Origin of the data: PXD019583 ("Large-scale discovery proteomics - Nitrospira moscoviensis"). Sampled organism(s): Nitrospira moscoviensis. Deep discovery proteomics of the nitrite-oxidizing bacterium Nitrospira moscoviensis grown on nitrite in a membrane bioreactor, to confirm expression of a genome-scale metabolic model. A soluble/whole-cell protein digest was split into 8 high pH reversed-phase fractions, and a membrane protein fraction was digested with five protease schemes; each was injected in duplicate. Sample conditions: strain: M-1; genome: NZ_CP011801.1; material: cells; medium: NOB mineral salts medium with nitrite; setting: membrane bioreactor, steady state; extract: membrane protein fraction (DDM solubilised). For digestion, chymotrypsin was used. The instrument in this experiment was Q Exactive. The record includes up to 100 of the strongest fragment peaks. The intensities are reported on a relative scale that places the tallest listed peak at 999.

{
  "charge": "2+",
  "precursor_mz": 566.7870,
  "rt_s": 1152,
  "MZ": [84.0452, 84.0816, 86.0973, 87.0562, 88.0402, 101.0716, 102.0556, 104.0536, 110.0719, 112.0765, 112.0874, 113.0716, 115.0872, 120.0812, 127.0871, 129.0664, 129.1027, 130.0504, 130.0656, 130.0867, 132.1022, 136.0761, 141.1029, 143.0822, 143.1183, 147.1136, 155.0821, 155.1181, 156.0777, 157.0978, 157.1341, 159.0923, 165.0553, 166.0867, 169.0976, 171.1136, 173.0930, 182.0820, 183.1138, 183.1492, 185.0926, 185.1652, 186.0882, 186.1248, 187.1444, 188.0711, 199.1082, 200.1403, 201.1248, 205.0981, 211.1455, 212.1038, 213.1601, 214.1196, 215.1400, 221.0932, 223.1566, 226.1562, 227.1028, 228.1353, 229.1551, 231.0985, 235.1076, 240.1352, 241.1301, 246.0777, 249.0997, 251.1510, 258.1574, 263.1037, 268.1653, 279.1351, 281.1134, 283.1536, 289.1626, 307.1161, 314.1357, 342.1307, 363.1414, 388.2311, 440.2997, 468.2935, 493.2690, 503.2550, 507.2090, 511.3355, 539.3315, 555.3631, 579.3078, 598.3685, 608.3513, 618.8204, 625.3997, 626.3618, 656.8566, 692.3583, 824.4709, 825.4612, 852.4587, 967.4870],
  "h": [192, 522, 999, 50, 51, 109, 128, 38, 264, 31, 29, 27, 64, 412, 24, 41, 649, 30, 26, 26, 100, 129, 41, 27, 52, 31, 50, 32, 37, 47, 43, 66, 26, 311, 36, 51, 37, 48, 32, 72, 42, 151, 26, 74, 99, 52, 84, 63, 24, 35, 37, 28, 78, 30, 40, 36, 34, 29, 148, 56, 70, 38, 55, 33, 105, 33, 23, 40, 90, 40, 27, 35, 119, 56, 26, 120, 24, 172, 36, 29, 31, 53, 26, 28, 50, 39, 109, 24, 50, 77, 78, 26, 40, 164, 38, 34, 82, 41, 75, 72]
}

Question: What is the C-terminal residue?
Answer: Phenylalanine, symbol F.

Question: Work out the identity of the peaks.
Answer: y1 = 166.0867, y2 = 281.1134, y4 = 507.2090, b2 = 258.1574, b4 = 468.2935, b5 = 539.3315, b6 = 626.3618, b8 = 852.4587, b9 = 967.4870, y2-18 = 263.1037, b2-17 = 241.1301, b6-18 = 608.3513, a4 = 440.2997, a5 = 511.3355, a6 = 598.3685, int(SPE) = 314.1357, int(PED) = 342.1307, imm. E-18 = 84.0452, imm. L/I = 86.0973, imm. D = 88.0402, imm. E = 102.0556, imm. R-17 = 112.0874, imm. F = 120.0812

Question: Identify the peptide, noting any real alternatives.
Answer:
#1 TRPIASPEDF (99%)

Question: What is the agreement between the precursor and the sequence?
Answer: That is an error of +3.0 ppm, since the calculated m/z is 566.7853.

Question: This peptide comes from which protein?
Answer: Putative NHL repeat protein (NITMOv2_1342, A0A0K2G9Z7), residues 86 to 95.